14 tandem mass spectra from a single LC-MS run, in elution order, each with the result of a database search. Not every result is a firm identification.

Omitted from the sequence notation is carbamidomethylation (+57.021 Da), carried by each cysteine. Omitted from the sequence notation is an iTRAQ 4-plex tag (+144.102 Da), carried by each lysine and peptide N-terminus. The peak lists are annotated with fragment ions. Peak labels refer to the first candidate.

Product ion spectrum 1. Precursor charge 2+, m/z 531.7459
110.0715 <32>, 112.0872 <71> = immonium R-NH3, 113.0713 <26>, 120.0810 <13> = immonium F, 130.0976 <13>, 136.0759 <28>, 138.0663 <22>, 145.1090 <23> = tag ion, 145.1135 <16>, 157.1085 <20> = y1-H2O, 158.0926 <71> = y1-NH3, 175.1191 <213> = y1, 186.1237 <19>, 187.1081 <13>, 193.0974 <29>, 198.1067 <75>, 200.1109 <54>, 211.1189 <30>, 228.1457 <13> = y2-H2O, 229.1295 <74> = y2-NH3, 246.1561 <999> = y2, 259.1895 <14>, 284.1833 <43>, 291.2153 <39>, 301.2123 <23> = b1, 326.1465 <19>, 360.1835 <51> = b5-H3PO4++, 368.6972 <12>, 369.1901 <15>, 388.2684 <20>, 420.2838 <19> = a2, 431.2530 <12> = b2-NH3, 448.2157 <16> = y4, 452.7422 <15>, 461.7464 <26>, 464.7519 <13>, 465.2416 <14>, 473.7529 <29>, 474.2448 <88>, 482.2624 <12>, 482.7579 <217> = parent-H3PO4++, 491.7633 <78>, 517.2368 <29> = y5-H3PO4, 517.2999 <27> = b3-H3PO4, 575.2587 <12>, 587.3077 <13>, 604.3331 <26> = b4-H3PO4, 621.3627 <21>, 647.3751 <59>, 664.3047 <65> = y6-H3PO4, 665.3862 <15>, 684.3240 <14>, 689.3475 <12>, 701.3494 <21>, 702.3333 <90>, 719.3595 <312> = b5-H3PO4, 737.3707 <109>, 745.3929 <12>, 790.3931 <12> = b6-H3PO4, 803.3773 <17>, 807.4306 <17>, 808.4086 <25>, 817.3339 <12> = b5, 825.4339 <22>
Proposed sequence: RFS[+79.9663]SDAR
Estimated confidence: 0.98
PTMs: phosphorylation on S3; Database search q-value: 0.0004; Protein: Breast cancer anti-estrogen resistance protein 3 homolog (Bcar3, Q9QZK2)

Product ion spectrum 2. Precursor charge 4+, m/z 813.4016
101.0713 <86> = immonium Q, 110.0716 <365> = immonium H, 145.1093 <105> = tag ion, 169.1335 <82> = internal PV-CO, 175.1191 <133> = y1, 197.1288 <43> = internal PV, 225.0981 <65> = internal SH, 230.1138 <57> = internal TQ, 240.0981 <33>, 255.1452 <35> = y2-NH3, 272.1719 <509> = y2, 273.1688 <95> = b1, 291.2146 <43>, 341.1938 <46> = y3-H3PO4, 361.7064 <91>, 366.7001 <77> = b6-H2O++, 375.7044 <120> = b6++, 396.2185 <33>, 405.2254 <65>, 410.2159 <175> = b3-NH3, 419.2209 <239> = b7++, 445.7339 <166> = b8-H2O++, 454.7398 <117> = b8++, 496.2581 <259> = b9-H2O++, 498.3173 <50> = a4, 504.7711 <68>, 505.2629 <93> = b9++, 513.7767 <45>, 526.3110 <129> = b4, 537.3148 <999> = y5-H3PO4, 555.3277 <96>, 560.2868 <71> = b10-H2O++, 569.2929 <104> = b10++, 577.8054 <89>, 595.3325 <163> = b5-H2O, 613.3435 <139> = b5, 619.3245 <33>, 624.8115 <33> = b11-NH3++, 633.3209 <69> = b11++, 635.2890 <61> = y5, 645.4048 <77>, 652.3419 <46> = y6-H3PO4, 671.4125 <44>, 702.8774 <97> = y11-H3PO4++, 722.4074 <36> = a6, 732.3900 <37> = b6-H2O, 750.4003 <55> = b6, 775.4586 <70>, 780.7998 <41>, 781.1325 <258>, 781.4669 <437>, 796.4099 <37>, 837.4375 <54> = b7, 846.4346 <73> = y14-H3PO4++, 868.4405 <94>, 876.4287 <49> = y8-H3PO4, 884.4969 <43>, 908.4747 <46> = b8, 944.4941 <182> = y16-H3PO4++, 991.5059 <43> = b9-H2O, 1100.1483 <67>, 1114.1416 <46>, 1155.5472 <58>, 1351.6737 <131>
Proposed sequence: QGPVSHSATQQPVTADKQQSHDPVS[+79.9663]PR
Estimated confidence: 0.99
PTMs: phosphorylation on S25; Protein: WW domain-containing adapter protein with coiled-coil (Wac, Q924H7)

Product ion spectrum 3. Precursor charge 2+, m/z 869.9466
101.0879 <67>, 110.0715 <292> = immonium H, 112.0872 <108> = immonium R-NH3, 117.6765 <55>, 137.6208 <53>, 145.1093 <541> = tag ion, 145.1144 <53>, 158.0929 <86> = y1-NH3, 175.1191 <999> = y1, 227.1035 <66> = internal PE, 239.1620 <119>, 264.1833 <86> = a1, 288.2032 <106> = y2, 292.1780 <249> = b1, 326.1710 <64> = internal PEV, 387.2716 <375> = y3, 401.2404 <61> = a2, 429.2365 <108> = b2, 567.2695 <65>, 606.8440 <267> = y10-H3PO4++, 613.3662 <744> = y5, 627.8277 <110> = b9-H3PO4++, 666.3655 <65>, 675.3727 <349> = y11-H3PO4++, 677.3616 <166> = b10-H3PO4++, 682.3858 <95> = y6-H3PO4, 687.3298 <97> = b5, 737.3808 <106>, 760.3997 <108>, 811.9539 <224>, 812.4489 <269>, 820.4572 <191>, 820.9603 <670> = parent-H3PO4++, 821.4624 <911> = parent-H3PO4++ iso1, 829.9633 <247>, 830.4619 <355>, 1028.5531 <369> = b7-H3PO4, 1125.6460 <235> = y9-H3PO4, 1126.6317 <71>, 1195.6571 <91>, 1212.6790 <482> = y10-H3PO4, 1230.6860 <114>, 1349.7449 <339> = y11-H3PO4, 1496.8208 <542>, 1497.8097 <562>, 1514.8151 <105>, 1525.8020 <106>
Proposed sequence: FHSGNKS[+79.9663]PEVLR
Estimated confidence: 0.99
PTMs: phosphorylation on S7; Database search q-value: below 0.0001; Protein: Chloride channel CLIC-like protein 1 (Clcc1, Q99LI2)

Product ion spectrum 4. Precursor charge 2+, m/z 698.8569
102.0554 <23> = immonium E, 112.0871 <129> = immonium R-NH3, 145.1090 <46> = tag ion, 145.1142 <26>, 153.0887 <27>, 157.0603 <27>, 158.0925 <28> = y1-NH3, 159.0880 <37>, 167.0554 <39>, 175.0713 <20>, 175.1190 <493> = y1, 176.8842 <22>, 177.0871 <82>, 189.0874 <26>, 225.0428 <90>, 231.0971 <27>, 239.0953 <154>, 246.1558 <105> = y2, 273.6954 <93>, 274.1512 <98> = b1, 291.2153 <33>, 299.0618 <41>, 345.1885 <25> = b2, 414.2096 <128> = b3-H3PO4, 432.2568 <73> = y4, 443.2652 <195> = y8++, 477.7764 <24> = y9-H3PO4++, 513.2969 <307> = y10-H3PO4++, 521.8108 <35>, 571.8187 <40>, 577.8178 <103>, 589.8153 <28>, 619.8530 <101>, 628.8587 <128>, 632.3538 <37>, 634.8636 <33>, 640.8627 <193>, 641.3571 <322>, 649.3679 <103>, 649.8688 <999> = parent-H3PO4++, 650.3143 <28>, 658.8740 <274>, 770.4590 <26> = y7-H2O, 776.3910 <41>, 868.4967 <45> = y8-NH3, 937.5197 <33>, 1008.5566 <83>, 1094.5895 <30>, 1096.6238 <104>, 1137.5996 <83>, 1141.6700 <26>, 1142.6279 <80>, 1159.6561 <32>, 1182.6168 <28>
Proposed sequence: EAS[+79.9663]PSRLSVAR
Estimated confidence: 0.99
PTMs: phosphorylation on S3; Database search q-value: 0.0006; Protein: CLIP-associating protein 2 (Clasp2, Q8BRT1)

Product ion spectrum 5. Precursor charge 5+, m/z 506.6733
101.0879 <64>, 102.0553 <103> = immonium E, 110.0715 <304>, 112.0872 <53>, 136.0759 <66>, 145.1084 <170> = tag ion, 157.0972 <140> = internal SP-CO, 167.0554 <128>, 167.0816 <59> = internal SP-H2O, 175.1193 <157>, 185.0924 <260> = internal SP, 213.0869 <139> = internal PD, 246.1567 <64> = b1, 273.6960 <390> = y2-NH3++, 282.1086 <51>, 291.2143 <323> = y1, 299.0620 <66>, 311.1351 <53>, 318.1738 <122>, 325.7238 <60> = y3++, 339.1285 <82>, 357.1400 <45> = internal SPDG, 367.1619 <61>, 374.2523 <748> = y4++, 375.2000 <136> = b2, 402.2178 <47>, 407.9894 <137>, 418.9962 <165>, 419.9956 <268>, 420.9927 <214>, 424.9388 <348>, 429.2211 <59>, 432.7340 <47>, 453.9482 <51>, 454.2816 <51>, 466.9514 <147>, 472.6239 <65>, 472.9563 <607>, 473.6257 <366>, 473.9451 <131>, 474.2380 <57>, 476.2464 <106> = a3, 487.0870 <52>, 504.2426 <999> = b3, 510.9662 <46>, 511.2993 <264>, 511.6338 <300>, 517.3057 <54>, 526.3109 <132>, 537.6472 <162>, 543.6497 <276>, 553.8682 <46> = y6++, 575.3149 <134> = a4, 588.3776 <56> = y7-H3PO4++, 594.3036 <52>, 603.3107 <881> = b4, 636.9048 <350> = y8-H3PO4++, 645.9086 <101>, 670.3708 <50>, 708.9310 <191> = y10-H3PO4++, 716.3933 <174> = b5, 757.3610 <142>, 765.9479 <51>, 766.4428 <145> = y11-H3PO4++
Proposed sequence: TEEVLSPDGSPS[+79.9663]KSPSKK
Estimated confidence: 0.50
Other candidates: TEEVLSPDGSPSKS[+79.9663]PSKK (confidence 0.25); TEEVLSPDGS[+79.9663]PSKSPSKK (confidence 0.20)
Localization is not certain.
Protein: Gamma-adducin (Add3, Q9QYB5)

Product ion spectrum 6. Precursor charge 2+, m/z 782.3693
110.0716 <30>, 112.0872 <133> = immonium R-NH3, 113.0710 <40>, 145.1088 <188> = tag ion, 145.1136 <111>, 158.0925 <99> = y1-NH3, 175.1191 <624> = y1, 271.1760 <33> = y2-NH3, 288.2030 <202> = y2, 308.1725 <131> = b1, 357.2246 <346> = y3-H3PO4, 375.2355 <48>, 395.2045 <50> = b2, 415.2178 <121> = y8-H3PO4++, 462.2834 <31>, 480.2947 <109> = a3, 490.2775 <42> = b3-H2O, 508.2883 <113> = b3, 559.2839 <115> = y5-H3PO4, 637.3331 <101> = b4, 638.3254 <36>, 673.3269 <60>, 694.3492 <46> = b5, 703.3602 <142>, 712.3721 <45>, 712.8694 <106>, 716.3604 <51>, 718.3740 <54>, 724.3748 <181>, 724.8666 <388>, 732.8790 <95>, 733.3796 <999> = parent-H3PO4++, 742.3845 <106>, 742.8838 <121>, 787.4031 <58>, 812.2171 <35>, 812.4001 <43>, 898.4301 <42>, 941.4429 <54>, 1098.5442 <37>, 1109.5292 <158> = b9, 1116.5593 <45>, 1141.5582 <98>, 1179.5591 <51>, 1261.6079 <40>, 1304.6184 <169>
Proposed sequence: YSLEGGRSDS[+79.9663]LR
Estimated confidence: 0.95
PTMs: phosphorylation on S10; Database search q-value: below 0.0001; Protein: Ankyrin-2 (Ank2, Q8C8R3)

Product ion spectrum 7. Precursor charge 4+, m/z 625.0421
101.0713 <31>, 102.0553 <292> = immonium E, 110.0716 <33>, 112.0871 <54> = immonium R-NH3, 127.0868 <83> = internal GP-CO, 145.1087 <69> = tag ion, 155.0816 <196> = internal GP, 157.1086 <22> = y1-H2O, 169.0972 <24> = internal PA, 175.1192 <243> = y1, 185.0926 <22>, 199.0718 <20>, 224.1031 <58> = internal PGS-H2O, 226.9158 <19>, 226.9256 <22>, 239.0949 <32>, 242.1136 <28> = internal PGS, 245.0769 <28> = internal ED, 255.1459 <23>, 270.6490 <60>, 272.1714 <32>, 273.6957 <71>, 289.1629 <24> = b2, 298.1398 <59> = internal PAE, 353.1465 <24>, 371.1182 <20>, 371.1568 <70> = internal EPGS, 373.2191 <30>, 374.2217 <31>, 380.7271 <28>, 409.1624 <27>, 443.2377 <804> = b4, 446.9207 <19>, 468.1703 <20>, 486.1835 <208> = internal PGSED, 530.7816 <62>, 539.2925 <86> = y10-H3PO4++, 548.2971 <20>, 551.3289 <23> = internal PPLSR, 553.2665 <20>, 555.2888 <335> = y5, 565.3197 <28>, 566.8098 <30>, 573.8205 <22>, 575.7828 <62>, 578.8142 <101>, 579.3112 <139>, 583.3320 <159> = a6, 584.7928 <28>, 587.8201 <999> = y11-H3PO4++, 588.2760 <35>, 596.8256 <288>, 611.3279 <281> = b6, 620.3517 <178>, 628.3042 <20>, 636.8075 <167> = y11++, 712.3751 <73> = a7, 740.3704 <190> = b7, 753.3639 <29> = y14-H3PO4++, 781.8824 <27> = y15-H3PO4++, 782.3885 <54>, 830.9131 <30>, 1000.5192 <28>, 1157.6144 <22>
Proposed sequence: SGPGPAEPGSEDPPLSRS[+79.9663]PGPER
Estimated confidence: 0.75
Other candidates: SGPGPAEPGSEDPPLS[+79.9663]RSPGPER (confidence 0.10)
Localization is not certain.
Protein: Egl nine homolog 1 (Egln1, Q91YE3)

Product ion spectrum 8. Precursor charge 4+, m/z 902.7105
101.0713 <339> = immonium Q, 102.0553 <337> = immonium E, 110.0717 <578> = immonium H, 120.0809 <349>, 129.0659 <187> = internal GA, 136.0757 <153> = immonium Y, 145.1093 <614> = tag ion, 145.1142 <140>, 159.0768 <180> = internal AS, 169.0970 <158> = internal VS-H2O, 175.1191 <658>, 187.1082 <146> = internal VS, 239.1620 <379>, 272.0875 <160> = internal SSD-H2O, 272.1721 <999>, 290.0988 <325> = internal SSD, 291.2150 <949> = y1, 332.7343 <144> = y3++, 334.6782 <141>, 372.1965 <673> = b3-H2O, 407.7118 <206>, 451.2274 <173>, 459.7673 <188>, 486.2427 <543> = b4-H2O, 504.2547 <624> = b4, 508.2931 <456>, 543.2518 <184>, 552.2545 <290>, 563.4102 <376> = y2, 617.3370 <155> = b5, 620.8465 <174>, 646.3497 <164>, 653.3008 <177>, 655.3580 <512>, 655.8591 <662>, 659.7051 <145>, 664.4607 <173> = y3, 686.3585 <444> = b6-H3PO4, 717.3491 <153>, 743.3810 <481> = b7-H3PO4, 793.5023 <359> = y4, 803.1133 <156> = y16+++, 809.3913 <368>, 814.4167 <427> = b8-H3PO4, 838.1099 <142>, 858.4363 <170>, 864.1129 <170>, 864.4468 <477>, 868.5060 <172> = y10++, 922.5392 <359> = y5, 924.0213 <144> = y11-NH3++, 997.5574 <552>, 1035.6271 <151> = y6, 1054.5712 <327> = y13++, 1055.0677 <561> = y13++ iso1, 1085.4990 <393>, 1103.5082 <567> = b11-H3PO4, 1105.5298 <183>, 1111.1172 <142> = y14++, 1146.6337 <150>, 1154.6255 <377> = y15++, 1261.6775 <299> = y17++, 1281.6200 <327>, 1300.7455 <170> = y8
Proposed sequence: TGSNIS[+79.9663]GASSDVSLDEQYKHQLEETKK
Estimated confidence: 0.95
PTMs: phosphorylation on S6; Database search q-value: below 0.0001; Protein: Oxysterol-binding protein 1 (Osbp, Q3B7Z2)

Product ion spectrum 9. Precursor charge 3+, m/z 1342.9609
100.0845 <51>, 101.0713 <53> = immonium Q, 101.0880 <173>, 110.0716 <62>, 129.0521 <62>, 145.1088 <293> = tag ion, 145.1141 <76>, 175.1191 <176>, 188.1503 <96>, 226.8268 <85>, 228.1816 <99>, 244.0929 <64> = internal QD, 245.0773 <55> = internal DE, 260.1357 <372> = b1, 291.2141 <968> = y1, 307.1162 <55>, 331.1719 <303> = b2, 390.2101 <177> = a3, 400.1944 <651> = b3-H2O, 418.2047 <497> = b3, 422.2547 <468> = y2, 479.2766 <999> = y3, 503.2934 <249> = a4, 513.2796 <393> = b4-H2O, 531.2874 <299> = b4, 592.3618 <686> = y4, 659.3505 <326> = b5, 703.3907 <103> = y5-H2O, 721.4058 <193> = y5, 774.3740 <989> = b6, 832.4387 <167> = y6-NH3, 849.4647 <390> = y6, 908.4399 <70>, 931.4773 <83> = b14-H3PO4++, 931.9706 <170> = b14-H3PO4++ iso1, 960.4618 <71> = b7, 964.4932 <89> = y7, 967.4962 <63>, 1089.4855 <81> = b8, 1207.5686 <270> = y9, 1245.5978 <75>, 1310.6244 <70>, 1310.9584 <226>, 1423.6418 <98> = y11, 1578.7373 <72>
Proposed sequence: DASLQDWEFGKRAS[+79.9663]VSTNQDTDENDQELGMK
Estimated confidence: 0.65
Other candidates: DASLQDWEFGKRASVS[+79.9663]TNQDTDENDQELGMK (confidence 0.15); DASLQDWEFGKRASVST[+79.9663]NQDTDENDQELGMK (confidence 0.05)
Localization is not certain.
Protein: 182 kDa tankyrase-1-binding protein (Tnks1bp1, P58871)

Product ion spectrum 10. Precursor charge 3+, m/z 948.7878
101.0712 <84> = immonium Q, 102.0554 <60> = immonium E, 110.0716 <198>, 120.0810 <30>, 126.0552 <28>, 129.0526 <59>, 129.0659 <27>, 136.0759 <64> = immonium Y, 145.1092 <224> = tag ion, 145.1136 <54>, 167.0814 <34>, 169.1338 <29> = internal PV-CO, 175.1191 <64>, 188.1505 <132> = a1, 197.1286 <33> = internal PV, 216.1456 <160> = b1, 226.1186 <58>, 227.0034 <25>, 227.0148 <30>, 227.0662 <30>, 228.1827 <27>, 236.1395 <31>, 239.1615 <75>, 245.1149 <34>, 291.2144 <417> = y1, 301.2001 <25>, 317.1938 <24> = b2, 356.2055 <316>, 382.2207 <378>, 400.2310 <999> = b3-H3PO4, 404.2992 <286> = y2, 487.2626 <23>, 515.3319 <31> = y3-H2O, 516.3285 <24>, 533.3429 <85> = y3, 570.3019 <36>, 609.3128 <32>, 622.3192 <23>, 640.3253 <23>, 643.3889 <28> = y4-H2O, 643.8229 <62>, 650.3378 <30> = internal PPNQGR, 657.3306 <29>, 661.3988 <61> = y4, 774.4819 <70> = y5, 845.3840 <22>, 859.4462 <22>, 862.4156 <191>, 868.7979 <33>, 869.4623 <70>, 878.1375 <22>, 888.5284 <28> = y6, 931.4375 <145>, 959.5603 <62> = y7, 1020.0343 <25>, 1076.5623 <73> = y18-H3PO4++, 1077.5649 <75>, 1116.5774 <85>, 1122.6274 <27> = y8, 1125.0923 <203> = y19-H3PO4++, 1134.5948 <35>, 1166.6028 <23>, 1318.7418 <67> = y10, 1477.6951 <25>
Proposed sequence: ATT[+79.9663]PPNQGRPDS[+79.9663]PVYANLQELK
Estimated confidence: 0.98
PTMs: phosphorylation on T3 and phosphorylation on S12; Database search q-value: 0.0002; Protein: Rho GTPase-activating protein 12 (Arhgap12, Q8C0D4)

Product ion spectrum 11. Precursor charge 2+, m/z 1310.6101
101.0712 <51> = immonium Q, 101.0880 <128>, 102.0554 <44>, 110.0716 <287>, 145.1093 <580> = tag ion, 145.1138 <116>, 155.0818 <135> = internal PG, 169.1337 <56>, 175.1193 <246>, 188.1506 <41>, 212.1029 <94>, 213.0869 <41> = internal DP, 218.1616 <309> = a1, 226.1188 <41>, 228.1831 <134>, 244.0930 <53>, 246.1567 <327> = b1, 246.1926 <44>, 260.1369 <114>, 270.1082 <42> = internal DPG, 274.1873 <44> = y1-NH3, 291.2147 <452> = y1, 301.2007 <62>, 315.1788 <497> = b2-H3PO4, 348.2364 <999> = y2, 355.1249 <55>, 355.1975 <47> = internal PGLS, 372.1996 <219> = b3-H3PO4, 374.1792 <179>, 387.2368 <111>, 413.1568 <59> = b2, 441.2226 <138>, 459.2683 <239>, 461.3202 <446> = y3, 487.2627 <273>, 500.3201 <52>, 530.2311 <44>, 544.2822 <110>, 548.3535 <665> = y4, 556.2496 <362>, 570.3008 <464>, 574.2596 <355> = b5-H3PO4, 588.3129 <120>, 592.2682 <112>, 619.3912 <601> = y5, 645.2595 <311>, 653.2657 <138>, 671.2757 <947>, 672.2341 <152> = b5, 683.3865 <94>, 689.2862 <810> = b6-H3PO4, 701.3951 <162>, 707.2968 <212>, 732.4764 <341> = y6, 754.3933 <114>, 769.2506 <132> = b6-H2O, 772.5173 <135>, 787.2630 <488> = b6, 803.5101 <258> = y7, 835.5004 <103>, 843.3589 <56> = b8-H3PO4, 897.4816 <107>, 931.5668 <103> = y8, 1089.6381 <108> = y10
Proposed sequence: TS[+79.9663]GSDDPGLSSSTDSAQALASLGK
Estimated confidence: 0.90
PTMs: phosphorylation on S2; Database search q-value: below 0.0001; Protein: EH domain-binding protein 1 (Ehbp1, Q69ZW3)

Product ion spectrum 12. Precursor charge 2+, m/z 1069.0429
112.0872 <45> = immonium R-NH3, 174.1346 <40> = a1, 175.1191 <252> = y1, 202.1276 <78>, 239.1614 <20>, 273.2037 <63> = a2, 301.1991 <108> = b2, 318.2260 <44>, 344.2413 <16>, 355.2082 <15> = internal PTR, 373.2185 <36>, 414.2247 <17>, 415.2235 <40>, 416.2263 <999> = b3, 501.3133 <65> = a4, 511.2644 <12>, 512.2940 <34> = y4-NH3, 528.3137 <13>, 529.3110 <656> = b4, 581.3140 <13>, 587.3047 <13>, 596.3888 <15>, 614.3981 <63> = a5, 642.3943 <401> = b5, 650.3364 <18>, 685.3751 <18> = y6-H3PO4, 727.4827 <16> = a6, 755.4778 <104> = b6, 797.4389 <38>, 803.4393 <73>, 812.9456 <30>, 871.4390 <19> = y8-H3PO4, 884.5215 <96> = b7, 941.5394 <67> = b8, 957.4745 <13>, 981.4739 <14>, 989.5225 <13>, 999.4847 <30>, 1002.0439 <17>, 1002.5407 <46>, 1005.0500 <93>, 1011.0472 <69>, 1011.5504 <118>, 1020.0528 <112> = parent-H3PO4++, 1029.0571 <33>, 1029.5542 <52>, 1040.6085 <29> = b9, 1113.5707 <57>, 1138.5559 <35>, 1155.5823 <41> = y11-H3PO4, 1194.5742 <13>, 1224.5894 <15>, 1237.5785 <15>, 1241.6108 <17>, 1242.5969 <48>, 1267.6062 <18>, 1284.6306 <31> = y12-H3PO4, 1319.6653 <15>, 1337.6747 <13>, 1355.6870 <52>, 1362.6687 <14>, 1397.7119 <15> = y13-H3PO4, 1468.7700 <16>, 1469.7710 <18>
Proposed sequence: GVDLLLEGVQGESS[+79.9663]PTRR
Estimated confidence: 0.75
Other candidates: GVDLLLEGVQGESSPT[+79.9663]RR (confidence 0.15); GVDLLLEGVQGES[+79.9663]SPTRR (confidence 0.05)
Localization is not certain.
Protein: Ribosomal protein S6 kinase delta-1 (Rps6kc1, Q8BLK9)

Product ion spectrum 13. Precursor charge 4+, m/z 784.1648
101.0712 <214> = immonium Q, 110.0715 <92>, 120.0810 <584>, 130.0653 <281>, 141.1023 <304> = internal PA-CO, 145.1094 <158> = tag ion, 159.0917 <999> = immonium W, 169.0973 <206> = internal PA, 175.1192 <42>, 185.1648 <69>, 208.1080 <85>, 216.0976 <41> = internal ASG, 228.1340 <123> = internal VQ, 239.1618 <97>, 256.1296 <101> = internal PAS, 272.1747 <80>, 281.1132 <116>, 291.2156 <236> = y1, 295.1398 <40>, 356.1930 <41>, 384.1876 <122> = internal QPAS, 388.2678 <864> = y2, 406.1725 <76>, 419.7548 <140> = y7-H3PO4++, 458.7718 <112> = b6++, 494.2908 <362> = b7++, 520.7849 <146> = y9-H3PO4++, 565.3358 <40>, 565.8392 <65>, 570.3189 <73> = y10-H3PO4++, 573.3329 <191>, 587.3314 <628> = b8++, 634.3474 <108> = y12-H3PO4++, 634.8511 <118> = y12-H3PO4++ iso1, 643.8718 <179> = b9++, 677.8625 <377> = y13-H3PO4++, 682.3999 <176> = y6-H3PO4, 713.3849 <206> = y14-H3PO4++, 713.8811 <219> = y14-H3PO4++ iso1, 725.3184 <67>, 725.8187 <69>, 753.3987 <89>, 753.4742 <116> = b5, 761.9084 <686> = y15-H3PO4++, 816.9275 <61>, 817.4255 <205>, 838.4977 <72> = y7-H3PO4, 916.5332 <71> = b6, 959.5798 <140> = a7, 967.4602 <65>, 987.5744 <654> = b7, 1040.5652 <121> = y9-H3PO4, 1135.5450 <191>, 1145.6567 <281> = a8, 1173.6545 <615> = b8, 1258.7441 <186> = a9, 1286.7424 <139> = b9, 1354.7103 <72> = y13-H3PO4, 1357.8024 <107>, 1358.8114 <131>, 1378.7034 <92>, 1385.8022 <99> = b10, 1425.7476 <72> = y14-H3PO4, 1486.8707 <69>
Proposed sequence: LIRPEYAWIVQPASGAVSDRPGAS[+79.9663]PK
Estimated confidence: 0.99
PTMs: phosphorylation on S24; Protein: Nuclear pore complex protein Nup160 (Nup160, Q9Z0W3)

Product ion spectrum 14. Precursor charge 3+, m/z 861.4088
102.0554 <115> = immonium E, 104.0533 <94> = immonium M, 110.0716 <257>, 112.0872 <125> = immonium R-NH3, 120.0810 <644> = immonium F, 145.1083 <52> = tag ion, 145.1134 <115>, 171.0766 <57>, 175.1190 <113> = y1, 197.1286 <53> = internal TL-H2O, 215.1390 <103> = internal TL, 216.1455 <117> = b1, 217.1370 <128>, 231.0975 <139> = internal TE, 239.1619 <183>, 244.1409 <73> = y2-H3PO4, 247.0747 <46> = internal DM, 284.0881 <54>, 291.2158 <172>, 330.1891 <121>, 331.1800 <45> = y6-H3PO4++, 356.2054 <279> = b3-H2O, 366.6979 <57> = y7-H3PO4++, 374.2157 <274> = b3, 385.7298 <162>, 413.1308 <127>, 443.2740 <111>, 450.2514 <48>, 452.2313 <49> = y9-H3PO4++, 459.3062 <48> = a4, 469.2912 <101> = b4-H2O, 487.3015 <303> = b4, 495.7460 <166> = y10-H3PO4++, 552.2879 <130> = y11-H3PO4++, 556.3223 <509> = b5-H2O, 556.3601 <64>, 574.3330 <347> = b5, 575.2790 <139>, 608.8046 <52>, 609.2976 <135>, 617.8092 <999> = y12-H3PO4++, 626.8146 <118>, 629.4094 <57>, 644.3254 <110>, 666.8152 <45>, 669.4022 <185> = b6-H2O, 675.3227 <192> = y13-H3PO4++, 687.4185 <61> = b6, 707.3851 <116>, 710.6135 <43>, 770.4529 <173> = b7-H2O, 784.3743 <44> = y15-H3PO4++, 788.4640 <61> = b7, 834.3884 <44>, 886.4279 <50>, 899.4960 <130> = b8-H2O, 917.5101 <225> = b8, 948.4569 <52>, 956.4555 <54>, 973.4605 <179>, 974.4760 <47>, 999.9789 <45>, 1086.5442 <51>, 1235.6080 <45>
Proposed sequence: AGTLSITEFADMLSGNAGGFRS[+79.9663]R
Estimated confidence: 0.99
PTMs: phosphorylation on S22; Protein: Plectin (Plec, Q9QXS1)

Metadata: Origin (species): Mus musculus. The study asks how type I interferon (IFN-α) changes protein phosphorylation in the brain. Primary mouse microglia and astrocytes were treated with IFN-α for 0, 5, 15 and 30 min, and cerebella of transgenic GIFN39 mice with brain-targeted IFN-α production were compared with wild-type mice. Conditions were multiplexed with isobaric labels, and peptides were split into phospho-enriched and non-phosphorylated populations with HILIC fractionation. Sample conditions: material: primary astrocytes; extract: singly phosphorylated peptides; fraction: 2. Enzyme used for proteolysis: trypsin. MS used: Q Exactive.